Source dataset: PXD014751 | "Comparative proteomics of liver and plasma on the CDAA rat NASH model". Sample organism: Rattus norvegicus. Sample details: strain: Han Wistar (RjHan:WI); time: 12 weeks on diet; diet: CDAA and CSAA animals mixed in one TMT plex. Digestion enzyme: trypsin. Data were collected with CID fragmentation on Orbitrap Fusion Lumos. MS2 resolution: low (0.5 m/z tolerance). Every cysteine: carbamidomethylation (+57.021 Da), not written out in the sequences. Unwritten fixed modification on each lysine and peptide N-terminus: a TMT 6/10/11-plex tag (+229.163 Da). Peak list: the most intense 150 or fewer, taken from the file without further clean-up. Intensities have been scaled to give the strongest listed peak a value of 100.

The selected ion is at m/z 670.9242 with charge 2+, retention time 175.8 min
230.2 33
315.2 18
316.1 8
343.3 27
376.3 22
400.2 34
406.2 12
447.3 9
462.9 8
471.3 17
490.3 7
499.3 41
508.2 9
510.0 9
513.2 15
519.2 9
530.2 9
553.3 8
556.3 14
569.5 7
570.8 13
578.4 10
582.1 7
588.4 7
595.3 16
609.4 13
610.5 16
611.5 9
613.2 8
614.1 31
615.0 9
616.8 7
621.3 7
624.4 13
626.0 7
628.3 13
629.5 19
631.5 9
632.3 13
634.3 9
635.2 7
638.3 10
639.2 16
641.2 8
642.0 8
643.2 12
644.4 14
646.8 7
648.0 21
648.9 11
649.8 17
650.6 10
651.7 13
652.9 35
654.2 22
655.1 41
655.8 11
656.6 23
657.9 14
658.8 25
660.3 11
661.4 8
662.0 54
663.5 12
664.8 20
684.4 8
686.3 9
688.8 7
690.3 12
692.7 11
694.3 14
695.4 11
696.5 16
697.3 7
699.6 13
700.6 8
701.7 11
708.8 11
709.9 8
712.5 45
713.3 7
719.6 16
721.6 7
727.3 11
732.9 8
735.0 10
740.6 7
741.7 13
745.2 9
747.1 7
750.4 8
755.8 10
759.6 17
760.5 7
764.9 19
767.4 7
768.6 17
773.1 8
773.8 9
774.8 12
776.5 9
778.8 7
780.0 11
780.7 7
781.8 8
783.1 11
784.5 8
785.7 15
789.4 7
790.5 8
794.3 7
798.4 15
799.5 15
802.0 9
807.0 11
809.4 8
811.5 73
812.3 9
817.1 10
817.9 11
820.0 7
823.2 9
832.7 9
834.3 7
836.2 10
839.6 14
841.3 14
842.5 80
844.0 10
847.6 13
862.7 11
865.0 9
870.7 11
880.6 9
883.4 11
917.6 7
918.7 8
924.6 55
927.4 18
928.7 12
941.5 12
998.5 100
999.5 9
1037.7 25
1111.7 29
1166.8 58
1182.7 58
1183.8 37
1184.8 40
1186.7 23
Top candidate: LGVGGVVLLER - high
Formula: C58[13C]4H110N15[15N]O16 | Calculated monoisotopic mass: 1339.8390 Da | Matched intensity: 30% | Bonds covered: 9 of 10 | Protein: Sarcosine dehydrogenase, mitochondrial (Sardh, Q64380) | Position in protein: 89-99 | Residues whose order the peaks leave open: G5-V6
Peaks accounted for: a_1 or y_5^2+ = 315.2; b_1 = 343.3; b_2 = 400.2; a_3 = 471.3; b_3 = 499.3; y_4 = 530.2; b_4 = 556.3; b_5-H2O = 595.3; parent-H2O^2+ = 662.0; b_6 = 712.5; b_6 M+1 = 713.3; y_7-H2O = 767.4; b_7 = 811.5; b_7 M+1 = 812.3; y_8 = 842.5; b_8 = 924.6; y_9 = 941.5; y_10 = 998.5; y_10 M+1 = 999.5; b_9 = 1037.7; b_10 = 1166.8